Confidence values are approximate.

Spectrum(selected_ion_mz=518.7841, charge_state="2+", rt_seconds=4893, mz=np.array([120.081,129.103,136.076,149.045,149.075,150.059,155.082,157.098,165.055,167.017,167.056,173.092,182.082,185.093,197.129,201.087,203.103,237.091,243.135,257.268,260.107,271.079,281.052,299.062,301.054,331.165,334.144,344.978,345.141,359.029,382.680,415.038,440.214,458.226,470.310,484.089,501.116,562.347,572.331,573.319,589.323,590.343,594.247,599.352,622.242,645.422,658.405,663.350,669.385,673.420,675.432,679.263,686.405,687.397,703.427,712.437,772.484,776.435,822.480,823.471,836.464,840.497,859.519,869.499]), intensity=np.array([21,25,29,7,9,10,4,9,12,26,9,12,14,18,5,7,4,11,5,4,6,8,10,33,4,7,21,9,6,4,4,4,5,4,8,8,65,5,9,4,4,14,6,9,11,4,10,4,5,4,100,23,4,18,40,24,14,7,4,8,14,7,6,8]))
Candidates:
  KARFSIPSM	near certain
Elemental formula: C46H77N13O12S | Calculated monoisotopic mass: 1035.5535 Da | Precursor error: +0.1 ppm | Matched intensity: 30% | Neutral mass: 1035.554 Da | Residues the ladder does not order: K1-S5
Fragment matches: 120.081 (immonium F); 150.059 (y1); 237.091 (y2); 334.144 (y3); 562.347 (a5); 572.331 (b5-H2O); 573.319 (b5-NH3); 590.343 (b5); 675.432 (a6); 686.405 (b6-NH3); 703.427 (b6); 869.499 (b8-H2O)

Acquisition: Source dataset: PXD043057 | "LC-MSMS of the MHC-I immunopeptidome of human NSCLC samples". Species sampled: Homo sapiens. Proteogenomic study of the MHC class I immunopeptidome of primary non-small cell lung cancer tumors, using sample-specific RNA-seq databases to identify MHC I-associated peptides and classify them as mutated or unmutated tumor antigens. All runs are tumor samples from individual patients, some injected twice, with no treatment or control groups. Conditions of this sample: material: lung tumor tissue; clinical group: non-small cell lung carcinoma; extract: MHC class I immunoprecipitation (W6/32), eluted peptides. No protease digestion was performed before the peptides were measured. Mass spectrometer used: orbitrap.